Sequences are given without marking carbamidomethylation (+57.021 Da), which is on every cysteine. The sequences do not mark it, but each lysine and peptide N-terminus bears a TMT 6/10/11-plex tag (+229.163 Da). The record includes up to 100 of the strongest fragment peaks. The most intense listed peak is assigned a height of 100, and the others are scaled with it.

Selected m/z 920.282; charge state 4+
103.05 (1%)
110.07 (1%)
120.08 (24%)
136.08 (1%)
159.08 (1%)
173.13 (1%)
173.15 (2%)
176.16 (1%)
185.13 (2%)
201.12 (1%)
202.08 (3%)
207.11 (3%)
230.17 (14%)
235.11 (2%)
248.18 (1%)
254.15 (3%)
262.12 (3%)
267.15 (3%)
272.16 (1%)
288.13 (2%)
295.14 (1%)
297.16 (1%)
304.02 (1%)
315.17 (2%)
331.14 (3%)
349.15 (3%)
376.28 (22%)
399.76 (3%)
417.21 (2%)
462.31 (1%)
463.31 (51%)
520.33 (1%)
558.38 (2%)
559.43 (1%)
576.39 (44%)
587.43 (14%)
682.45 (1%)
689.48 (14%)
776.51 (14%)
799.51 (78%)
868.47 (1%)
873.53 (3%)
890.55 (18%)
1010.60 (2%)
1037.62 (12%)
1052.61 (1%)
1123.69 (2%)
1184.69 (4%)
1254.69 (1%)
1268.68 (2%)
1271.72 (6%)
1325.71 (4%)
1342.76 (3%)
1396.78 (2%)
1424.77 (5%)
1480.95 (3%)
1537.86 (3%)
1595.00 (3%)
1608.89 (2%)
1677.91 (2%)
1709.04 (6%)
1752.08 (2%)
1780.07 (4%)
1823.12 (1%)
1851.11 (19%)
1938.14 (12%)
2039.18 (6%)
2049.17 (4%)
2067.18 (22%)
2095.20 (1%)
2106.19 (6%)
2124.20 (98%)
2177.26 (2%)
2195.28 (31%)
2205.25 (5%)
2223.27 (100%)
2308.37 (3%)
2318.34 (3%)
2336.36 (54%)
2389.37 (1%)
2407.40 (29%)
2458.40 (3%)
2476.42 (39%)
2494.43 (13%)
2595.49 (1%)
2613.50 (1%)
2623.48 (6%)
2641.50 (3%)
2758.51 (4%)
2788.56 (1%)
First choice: KPDPNIKNNAASEGVLASFFNSLLSK
Confidence: near certain, 99%
Calculated monoisotopic mass: 3677.0964 Da | Intensity explained: 94% | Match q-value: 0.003
Fragment assignments: 2223.27 is b15+, 2124.20 is b14+, 799.51 is b3+, 2336.36 is b16+, 463.31 is y2+, 576.39 is y3+, 2476.42 is b18-H2O+, 2195.28 is a15+, 2407.40 is b17+, 120.08 is imm. F, 2067.18 is b13+, 376.28 is y1+, 1851.11 is b11+, 890.55 is y6+, 776.51 is y5+, 689.48 is y4+, 587.43 is b1+, 230.17 is intact tag, 2494.43 is b18+, 1938.14 is b12+, 1037.62 is y7+, 2106.19 is b14-H2O+, 2623.48 is b19-H2O+, 1709.04 is b9+, 2039.18 is a13+, 1271.72 is y9+, 2205.25 is b15-H2O+, 2049.17 is b13-H2O+, 1780.07 is b10+, 1184.69 is y8+, 262.12 is int(FN), 2318.34 is b16-H2O+, 202.08 is int(NS), 2308.37 is a16+, 1595.00 is b8+, 1342.76 is y10+, 2641.50 is b19+, 873.53 is y6-NH3+, 349.15 is int(FNS), 331.14 is int(FNS-H2O), 207.11 is int(SF-CO), 1480.95 is b7+, 254.15 is int(LAS-H2O), 267.15 is int(FF-CO), 235.11 is int(SF), 315.17 is int(NSL), 185.13 is int(LA), 1752.08 is a10+, 1123.69 is b6+, 1010.60 is b5+, 558.38 is y3-H2O+, 2389.37 is b17-H2O+, 173.13 is int(SL-CO), 2788.56 is b20+, 1823.12 is a11+, 272.16 is int(LAS), 295.14 is int(FF), 559.43 is a1+, 297.16 is int(NSL-H2O), 2613.50 is a19+, 1254.69 is y9-NH3+, 201.12 is int(SL), 159.08 is int(AS), 682.45 is int(PNIK)

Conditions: Taxon: Homo sapiens. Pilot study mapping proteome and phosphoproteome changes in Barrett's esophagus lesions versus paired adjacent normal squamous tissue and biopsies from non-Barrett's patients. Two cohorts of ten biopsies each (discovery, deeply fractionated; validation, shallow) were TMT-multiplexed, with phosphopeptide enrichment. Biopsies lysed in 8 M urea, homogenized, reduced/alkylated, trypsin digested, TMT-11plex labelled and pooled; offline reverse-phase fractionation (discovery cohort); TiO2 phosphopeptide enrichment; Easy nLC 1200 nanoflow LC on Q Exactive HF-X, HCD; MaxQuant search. Sample conditions: material: esophageal biopsy; multiplexed: Barrett's esophagus, paired adjacent normal and non-Barrett's control biopsies. Digestion protease: trypsin. Instrument used: Q Exactive HF-X. Peaks come from MaxQuant's processed lists, in which most multiply charged fragments are given as 1+.